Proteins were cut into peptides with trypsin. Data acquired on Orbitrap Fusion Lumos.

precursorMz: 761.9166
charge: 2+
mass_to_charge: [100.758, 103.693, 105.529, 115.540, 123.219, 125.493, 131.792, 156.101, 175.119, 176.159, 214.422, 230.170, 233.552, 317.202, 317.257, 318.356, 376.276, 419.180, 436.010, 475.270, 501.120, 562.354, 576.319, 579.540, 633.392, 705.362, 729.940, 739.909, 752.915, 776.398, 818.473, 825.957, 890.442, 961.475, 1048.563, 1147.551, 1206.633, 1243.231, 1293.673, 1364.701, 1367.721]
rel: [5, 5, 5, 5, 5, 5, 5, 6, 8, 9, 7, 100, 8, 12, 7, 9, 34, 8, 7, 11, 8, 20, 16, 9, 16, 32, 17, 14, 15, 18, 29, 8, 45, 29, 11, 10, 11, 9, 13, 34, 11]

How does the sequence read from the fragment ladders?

The precursor m/z of 761.9166 at charge 2+ translates to a neutral mass of 1521.819 Da.

Stepping through the y ions from the C-terminus, beginning from water plus a proton (19.018):
y1 376.276: +357.258 = K(+229.16)
y2 562.354: +186.078 = W
y3 633.392: +71.038 = A
y5 818.473: +185.081 = a gap consistent with A + N, or G + Q
y7 1048.563: +230.090 = a gap consistent with E + T, or M + V
y9 1206.633: +158.070 = a gap consistent with A + S, or G + T
Last y ion to MH+: 316.19 = S with the terminal +229.16

b ions read from the N-terminal end; the starting point is a proton (1.007):
b1 317.202: +316.195 = S with the terminal +229.16
b3 475.270: +158.068 = a gap consistent with A + S, or G + T
b4 576.319: +101.049 = T
b5 705.362: +129.043 = E
b6 776.398: +71.036 = A
b7 890.442: +114.044 = N
b8 961.475: +71.033 = A
b9 1147.551: +186.076 = W
Between the last b ion and the whole peptide (MH+ - H2O): 357.26 = K(+229.16)

Together the steps give [TMT6plex]-S(158.068 Da)TEANAWK[TMT6plex], with each open stretch written as its mass.

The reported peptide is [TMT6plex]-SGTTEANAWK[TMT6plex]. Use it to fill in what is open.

158.068 = GT (calculated 158.069)
Whole peptide: calculated 1521.819 Da, measured 1521.819.

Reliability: 99%
Annotated peaks: 376.276: y1, 562.354: y2, 633.392: y3, 818.473: y5, 1048.563: y7, 1206.633: y9, 317.202: b1, 475.270: b3, 576.319: b4, 705.362: b5, 776.398: b6, 890.442: b7, 961.475: b8, 1147.551: b9, 752.915: parent-H2O++, 230.170: intact tag